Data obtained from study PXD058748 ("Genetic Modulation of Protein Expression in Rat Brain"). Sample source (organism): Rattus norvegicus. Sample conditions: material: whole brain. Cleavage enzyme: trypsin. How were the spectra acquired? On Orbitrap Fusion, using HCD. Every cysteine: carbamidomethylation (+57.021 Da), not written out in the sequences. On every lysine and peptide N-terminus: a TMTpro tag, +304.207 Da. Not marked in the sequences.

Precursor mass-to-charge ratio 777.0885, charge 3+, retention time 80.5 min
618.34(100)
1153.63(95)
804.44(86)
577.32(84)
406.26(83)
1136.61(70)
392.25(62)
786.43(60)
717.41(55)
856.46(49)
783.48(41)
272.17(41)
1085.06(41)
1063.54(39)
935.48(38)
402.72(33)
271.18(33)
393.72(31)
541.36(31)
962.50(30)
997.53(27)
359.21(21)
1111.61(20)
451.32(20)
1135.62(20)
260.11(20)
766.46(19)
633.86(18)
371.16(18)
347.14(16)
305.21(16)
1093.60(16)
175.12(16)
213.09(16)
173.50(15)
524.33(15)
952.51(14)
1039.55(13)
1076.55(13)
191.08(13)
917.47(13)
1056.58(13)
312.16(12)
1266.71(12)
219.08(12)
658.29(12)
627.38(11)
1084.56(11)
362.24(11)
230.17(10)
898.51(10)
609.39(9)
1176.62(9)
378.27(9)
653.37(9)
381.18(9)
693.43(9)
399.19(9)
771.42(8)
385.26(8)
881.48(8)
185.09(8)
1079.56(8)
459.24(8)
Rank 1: TPDVSMQLPSADLELRPR
Match confidence: 99%
Chemical formula: C94[13C]7H170N26[15N]2O32S
Error: +0.2 ppm
Matched intensity: 80%
Bond coverage: 13 of 17
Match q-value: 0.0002
Source protein: AHNAK nucleoprotein 2 (Ahnak2, A0A8I6AAE1)
Taxon: Rattus norvegicus
Measured neutral mass: 2328.244 Da
Stretches of unproven order: P2-D3, S10-A11, L13-E14, L15-R16
Assignments: y(1) = 175.12; internal-PS = 185.09; internal-SM-28 = 191.08; internal-PD = 213.09; internal-SM = 219.08; internal-MQ = 260.11; y(4)(2+) = 271.18; y(2) = 272.17; whole tag = 305.21; internal-PDV = 312.16; internal-SMQ = 347.14; internal-PSAD = 371.16; a(1) = 378.27; y(6)(2+) = 392.25; internal-PDVS = 399.19; b(1) = 406.26; y(4)-17 = 524.33; y(4) = 541.36; y(10)(2+) = 577.32; b(3) = 618.34; y(11)(2+) = 633.86; y(5)-17 = 653.37; internal-PDVSMQ = 658.29; b(4) = 717.41; y(6)-17 = 766.46; prec-17(3+) = 771.42; y(6) = 783.48; b(5)-18 = 786.43; b(5) = 804.44; y(15)(2+) = 856.46; y(7)-17 = 881.48; y(7) = 898.51; b(6)-18 = 917.47; b(6) = 935.48; y(8)-17 = 952.51; y(17)(2+) = 962.50; y(9)-17 = 1039.55; y(9) = 1056.58; b(7) = 1063.54; y(10)-18 = 1135.62; y(10)-17 = 1136.61; y(10) = 1153.63; b(8) = 1176.62; y(11) = 1266.71